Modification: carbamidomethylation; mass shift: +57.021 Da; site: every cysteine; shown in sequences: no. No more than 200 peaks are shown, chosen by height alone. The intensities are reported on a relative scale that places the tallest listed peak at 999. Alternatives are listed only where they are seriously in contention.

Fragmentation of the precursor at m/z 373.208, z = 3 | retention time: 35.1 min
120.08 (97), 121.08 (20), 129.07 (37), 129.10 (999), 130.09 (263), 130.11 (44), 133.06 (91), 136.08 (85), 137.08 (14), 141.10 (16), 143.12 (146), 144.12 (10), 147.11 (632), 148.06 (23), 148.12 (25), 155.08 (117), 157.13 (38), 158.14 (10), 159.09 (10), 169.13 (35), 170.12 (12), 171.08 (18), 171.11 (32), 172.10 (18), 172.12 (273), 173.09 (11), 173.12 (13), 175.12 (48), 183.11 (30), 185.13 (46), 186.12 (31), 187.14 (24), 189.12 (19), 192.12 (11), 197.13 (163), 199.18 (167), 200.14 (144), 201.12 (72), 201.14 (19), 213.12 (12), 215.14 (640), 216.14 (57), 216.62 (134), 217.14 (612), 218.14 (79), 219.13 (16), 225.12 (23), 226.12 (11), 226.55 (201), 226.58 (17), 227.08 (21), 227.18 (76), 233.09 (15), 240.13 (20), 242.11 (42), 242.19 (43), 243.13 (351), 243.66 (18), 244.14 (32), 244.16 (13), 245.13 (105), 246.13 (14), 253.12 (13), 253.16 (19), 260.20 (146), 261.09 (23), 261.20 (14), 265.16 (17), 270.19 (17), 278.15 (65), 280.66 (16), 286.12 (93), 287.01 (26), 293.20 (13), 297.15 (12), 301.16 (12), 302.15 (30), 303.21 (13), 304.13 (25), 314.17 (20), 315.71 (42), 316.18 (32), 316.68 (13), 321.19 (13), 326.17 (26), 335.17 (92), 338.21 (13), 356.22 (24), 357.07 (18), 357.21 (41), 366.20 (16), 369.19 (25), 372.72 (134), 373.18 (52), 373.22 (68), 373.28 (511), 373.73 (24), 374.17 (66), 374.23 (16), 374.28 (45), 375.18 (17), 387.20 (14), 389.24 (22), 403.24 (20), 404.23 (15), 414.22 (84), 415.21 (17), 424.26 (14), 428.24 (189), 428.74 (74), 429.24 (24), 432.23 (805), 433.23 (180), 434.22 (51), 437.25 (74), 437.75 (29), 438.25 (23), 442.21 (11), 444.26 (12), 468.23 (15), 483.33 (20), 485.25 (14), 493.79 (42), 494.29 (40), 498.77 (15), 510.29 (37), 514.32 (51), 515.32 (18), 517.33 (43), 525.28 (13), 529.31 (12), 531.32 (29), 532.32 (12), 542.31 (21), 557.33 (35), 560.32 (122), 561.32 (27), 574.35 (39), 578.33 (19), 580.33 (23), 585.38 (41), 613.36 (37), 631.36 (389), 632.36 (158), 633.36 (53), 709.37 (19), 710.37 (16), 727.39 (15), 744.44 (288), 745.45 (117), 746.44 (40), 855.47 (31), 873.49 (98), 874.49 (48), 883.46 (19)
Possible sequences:
* MLEIAKPGMK (prob. 99%)
Mods: none; Chemical formula: C49H88N12O13S2; Intensity explained: 64%; Source protein: Xaa-Pro aminopeptidase (Ferpe_0658, H9UB94); Position in protein: 161-170; Residues the ladder does not order: none
Peak labels: 129.10 = y1-H2O+, 432.23 = y4+, 215.14 = int(LE-CO), 147.11 = y1+, 217.14 = a2+, 631.36 = y6+, 243.13 = int(LE), 744.44 = y7+, 130.09 = y1-NH3+, 428.24 = y8-H2O++, 433.23 = y4+ 13C, 632.36 = y6+ 13C, 200.14 = int(AK), 216.62 = y4++, 560.32 = y5+, 745.45 = y7+ 13C, 155.08 = int(PG), 245.13 = b2+, 873.49 = y8+, 286.12 = int(PGM), 335.17 = y3+, 414.22 = y4-H2O+, 218.14 = a2+ 13C, 428.74 = y8-H2O++ 13C, 437.25 = y8++, 278.15 = y2+, 216.14 = int(LE-CO) 13C, 633.36 = y6+ 13C2, 874.49 = y8+ 13C, 185.13 = int(IA), 130.11 = y1-H2O+ 13C, 493.79 = y9++, 494.29 = y9++ 13C, 157.13 = int(IA-CO), 244.14 = int(LE) 13C, 316.18 = y6++, 855.47 = y8-H2O+, 437.75 = y8++ 13C, 561.32 = y5+ 13C, 148.12 = y1+ 13C, 429.24 = y8-H2O++ 13C2, 356.22 = int(LEI), 438.25 = y8++ 13C2, 225.12 = int(LE-H2O), 314.17 = int(EIA), 201.14 = int(AK) 13C, 280.66 = y5++, 246.13 = b2+ 13C, 316.68 = y6++ 13C, 158.14 = int(IA-CO) 13C

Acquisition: organism=Fervidobacterium pennivorans DSM 9078. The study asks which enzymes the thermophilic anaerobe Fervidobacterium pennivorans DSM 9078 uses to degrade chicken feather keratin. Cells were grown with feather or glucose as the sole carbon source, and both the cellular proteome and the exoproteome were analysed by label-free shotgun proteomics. Digestion of the proteins employed trypsin. MS used: Orbitrap Exploris 480.